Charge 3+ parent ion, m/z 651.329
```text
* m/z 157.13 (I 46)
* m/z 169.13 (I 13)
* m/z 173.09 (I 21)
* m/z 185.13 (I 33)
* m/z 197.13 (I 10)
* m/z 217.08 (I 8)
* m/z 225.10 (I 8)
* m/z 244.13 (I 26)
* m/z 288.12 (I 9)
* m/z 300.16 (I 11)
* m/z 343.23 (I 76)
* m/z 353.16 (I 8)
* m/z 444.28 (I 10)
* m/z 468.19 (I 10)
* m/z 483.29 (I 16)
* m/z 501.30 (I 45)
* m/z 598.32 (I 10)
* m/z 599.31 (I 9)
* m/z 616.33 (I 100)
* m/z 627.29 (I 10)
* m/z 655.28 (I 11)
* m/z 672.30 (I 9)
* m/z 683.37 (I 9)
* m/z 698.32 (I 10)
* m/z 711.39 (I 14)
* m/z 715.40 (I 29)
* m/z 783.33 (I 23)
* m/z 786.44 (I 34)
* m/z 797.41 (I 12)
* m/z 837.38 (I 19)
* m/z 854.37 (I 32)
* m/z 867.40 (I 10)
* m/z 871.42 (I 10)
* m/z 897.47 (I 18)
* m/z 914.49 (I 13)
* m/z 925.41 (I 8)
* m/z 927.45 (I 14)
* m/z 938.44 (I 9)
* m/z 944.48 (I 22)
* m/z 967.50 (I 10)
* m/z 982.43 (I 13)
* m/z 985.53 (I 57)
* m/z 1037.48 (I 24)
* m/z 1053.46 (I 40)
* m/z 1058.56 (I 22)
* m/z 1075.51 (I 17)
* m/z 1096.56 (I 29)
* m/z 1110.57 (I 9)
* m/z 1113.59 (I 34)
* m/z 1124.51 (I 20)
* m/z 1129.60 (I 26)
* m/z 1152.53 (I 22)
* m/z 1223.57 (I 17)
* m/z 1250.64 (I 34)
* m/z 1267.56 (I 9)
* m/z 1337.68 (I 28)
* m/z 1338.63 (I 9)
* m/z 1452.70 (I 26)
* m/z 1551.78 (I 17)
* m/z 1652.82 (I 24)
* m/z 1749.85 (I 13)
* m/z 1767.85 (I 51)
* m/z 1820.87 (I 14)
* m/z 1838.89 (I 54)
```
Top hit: IADTVDSHQAQAVDGTPVK
Confidence: very high
Chemical formula: C82H134N24O31 | Bonds covered: 16 of 18 | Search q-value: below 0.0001 | From protein: Hemocyanin/hexamerin middle domain-containing protein (g.21749, A0A1B6FNL6) | Protein positions: 353-371 | Neutral mass: 1950.965 Da | Order not shown by the fragments: P17-K19
Assignments: {"a_2": 157.13, "internal PV-CO": 169.13, "b_2": 185.13, "internal PV": 197.13, "internal DT": 217.08, "internal SH": 225.10, "internal ADT": 288.12, "b_3": 300.16, "y_3": 343.23, "internal SHQ": 353.16, "y_4": 444.28, "internal DSHQ": 468.19, "y_5-H2O": 483.29, "y_5": 501.30, "y_6-H2O": 598.32, "y_6-NH3": 599.31, "y_6": 616.33, "y_7": 715.40, "y_8": 786.44, "y_9-NH3": 897.47, "y_9": 914.49, "y_10": 985.53, "y_11-NH3": 1096.56, "y_11": 1113.59, "y_12": 1250.64, "y_13": 1337.68, "y_14": 1452.70, "y_15": 1551.78, "y_16": 1652.82, "y_17-H2O": 1749.85, "y_17": 1767.85, "y_18-H2O": 1820.87, "y_18": 1838.89}

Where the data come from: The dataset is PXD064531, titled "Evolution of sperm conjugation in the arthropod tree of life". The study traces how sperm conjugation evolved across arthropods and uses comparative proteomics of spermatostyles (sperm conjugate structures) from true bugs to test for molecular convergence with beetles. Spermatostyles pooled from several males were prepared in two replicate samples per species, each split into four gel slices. Sample conditions: organism: Cuerna striata; material: spermatostyles (pooled from several males); extract: SDS-PAGE gel slice, in-gel tryptic digest; fraction: gel slice 2. Enzyme used for proteolysis: trypsin. Mass spectrometer: Orbitrap Fusion Lumos.